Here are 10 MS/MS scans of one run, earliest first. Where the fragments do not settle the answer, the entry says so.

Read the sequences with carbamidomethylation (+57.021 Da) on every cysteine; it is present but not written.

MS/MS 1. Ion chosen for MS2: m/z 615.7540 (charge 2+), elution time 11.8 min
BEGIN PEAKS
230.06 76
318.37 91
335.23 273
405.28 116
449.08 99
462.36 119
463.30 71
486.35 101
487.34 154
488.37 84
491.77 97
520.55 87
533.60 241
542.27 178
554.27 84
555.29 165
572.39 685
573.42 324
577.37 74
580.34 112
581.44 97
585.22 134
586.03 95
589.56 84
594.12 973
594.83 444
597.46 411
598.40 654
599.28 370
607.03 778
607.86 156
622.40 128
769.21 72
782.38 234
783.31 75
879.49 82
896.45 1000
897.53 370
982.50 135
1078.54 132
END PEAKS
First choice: [Carbamyl]-YKNCCGRTE
Confidence: leaning, 75%
Competing matches: YK[Carbamyl]NCCGRTE [doubtful, 10%]; none of these [doubtful, 15%]
The doubt is over which residue is modified.
Source protein: Protein translocase subunit SecA (secA, P28366)
Assigned peaks (best match): 318.37 (b2-NH3); 335.23 (b2); 405.28 (y3); 462.36 (y4); 491.77 (b7^2); 542.27 (b8^2); 607.03 (precursor-H2O^2); 622.40 (y5); 769.21 (b5); 782.38 (y6); 783.31 (y6 M+1); 879.49 (y7-NH3); 896.45 (y7); 897.53 (y7 M+1); 982.50 (b7)

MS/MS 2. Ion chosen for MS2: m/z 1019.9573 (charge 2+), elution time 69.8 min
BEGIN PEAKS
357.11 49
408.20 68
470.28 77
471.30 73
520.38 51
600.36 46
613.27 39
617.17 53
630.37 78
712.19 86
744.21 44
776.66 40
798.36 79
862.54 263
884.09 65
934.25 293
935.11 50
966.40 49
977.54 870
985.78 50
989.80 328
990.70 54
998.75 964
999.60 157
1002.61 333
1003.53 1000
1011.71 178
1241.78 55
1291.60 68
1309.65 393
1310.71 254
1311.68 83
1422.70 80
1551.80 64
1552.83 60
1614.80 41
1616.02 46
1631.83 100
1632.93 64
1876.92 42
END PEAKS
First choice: [Carbamyl]-ETTIEIPREETCETCK
Confidence: tentative, 40%
Competing matches: none of these [tentative, 60%]
Assigned peaks: 357.11 (b3-H2O); 408.20 (y3); 470.28 (b4-H2O); 600.36 (b5-NH3); 712.19 (y11^2); 776.66 (y12^2); 798.36 (y6); 934.25 (y15^2); 1241.78 (b10); 1291.60 (y10-H2O); 1309.65 (y10); 1310.71 (y10 M+1); 1422.70 (y11); 1551.80 (y12); 1552.83 (y12 M+1); 1614.80 (b13-NH3); 1631.83 (b13); 1632.93 (b13 M+1)

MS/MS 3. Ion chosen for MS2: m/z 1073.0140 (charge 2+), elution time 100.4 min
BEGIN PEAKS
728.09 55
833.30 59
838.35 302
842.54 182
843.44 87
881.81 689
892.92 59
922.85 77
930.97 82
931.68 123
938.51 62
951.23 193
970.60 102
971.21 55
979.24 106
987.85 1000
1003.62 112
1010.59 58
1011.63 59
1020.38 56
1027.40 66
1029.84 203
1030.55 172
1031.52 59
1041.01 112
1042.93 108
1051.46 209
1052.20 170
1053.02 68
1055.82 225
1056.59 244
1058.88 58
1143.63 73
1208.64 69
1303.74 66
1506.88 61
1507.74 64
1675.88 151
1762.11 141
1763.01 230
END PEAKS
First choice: [Carbamyl]-QLVSPAGNQGFGLNAEEENK
Confidence: tentative, 40%
Competing matches: none of these [tentative, 60%]
Assigned peaks: 833.30 (y7); 838.35 (y16^2); 881.81 (y17^2); 930.97 (y18^2); 938.51 (b9); 987.85 (y19^2); 1003.62 (y9); 1506.88 (y14); 1507.74 (y14 M+1)

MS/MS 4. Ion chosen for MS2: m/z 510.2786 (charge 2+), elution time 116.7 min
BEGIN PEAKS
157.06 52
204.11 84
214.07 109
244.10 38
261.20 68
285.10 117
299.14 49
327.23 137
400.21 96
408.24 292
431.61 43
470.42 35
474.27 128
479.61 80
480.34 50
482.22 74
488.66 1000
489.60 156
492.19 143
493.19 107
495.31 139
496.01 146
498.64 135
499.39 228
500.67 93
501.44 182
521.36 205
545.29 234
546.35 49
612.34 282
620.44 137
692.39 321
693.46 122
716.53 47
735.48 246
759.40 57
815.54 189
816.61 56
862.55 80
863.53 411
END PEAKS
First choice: [Carbamyl]-LGADVLFNK
Confidence: fairly confident, 90%
Source protein: Molybdopterin molybdenumtransferase (moeA, O31703)
Assigned peaks: 157.06 (b1); 214.07 (b2); 244.10 (y2-NH3); 261.20 (y2); 285.10 (b3); 400.21 (b4); 408.24 (y3); 482.22 (b5-NH3); 499.39 (b5); 501.44 (precursor-H2O^2); 521.36 (y4); 612.34 (b6); 620.44 (y5); 735.48 (y6); 759.40 (b7); 863.53 (y8)

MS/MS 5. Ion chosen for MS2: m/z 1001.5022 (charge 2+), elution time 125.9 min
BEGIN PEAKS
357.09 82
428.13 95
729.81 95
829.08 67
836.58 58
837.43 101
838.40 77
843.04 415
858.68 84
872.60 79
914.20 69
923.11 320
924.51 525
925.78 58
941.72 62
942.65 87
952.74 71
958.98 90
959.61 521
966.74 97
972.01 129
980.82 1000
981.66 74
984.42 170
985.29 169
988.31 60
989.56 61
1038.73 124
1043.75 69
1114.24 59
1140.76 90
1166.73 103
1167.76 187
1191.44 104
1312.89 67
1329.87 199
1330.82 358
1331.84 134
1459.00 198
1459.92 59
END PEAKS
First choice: [Carbamyl]-DESAVKYESLSYLDVLK
Confidence: doubtful, 35%
Competing matches: none of these [leaning, 65%]
Assigned peaks: 357.09 (b3-H2O); 428.13 (b4-H2O); 729.81 (y12^2); 836.58 (b7); 837.43 (y7); 1166.73 (y10); 1312.89 (y11-NH3); 1329.87 (y11)

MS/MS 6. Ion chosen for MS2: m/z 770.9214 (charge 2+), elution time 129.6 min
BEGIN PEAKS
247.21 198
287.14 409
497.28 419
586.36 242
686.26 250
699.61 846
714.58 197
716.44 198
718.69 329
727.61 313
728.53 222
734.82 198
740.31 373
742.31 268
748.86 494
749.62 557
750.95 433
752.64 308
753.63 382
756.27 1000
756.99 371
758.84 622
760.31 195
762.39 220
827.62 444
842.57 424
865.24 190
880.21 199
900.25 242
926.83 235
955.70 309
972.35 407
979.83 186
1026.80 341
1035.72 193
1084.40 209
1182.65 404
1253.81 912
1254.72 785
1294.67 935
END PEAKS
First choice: unassigned

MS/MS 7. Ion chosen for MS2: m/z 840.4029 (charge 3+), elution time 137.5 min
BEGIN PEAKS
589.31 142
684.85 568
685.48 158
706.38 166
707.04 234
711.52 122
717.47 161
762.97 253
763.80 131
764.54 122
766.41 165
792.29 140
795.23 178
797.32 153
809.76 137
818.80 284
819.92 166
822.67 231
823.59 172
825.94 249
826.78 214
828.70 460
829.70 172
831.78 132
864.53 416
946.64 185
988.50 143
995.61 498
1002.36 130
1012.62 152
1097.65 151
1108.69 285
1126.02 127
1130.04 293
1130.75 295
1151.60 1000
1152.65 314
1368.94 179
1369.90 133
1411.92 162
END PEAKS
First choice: [Carbamyl]-LAMLRSESGYPYIMFQDNVNK
Confidence: tentative, 50%
Competing matches: [Carbamyl]-LAMIRSESGYPYIMFQDNVNK [doubtful, 10%]; none of these [tentative, 40%]
These differ only by I and L, which have the same mass.
Assigned peaks (best match): 589.31 (y5); 684.85 (y11^2); 706.38 (b12^2); 717.47 (y6); 762.97 (b13^2); 766.41 (y12^2); 795.23 (y13^2); 828.70 (b14^2); 864.53 (y7); 946.64 (y16^2); 988.50 (b9); 995.61 (y8); 1108.69 (y9); 1130.04 (b19^2); 1151.60 (b10); 1152.65 (b10 M+1); 1368.94 (y11); 1369.90 (y11 M+1); 1411.92 (b12)

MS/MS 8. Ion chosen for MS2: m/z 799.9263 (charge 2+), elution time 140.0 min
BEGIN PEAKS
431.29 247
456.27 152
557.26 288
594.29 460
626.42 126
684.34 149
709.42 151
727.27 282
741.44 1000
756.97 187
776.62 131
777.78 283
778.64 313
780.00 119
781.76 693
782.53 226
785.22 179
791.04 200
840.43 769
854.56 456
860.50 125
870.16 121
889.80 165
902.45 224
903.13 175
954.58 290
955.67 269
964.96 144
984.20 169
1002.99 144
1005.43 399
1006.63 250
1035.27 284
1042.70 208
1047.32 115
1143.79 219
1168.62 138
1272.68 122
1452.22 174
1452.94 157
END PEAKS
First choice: [Carbamyl]-AVLETSTLFYGGGIK
Confidence: fairly confident, 85%
Competing matches: none of these [doubtful, 15%]
Source protein: Heptaprenylglyceryl phosphate synthase (pcrB, O34790)
Assigned peaks: 431.29 (y5); 456.27 (b4); 557.26 (b5); 594.29 (y6); 626.42 (b6-H2O); 727.27 (b7-H2O); 741.44 (y7); 791.04 (precursor-H2O^2); 840.43 (b8-H2O); 854.56 (y8); 1005.43 (b9); 1042.70 (y10); 1143.79 (y11); 1168.62 (b10); 1272.68 (y12); 1452.94 (b14)

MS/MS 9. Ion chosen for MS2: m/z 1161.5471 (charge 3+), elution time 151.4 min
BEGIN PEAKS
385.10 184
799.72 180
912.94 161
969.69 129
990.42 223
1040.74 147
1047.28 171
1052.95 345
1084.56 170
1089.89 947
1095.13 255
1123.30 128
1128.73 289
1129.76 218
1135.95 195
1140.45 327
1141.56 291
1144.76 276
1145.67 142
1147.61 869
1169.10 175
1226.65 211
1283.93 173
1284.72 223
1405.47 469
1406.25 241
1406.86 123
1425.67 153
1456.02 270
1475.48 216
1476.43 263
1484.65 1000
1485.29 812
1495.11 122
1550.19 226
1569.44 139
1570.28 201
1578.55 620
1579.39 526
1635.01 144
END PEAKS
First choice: [Carbamyl]-GVQGMGTNEDDFVEHLISTSTHDTILFFSNK
Confidence: tentative, 40%
Competing matches: none of these [tentative, 60%]
Assigned peaks: 385.10 (b4); 799.72 (y14^2); 912.94 (y16^2); 969.69 (y8); 1052.95 (y28^3); 1084.56 (y9); 1095.13 (y19^2); 1147.61 (b11); 1169.10 (y20^2); 1283.93 (y22^2); 1405.47 (y24^2); 1456.02 (y25^2); 1484.65 (y26^2); 1495.11 (b27^2); 1550.19 (y27^2); 1569.44 (y28-H2O^2); 1578.55 (y28^2)

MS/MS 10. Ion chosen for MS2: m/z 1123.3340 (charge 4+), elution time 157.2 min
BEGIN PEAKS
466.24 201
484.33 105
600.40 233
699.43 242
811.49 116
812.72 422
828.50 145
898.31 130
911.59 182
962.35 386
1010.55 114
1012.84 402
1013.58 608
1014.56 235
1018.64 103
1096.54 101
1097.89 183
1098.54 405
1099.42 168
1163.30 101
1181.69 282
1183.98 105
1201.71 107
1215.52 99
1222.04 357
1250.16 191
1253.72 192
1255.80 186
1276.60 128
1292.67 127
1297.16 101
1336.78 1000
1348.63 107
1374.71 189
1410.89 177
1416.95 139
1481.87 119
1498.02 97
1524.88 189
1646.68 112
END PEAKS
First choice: [Carbamyl]-PETIDQTNASVSQSQQDLIDQLLKPEVQESLTVLVDQLPK
Confidence: doubtful, 25%
Competing matches: none of these [leaning, 75%]
Assigned peaks: 466.24 (b4-H2O); 484.33 (b4); 600.40 (y5); 699.43 (y6); 811.49 (b7-NH3); 812.72 (y7); 828.50 (b7); 898.31 (y16^2); 911.59 (y8); 962.35 (y17^2); 1012.84 (y9); 1013.58 (b9); 1014.56 (b9 M+1); 1018.64 (y18^2); 1181.69 (b11-H2O); 1183.98 (y32^3); 1222.04 (y33^3); 1255.80 (y34^3); 1336.78 (y36^3); 1348.63 (b24^2); 1646.68 (y29^2)

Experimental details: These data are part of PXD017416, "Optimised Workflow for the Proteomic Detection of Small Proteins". Taxon: Bacillus subtilis subsp. subtilis str. 168. Sample conditions: strain: 168 trp+; material: cells; extract: Lys-C digest; method: LTQ Orbitrap Elite, CID. Note that fragmentation was by CID. Fragment m/z values are accurate only to about 0.5.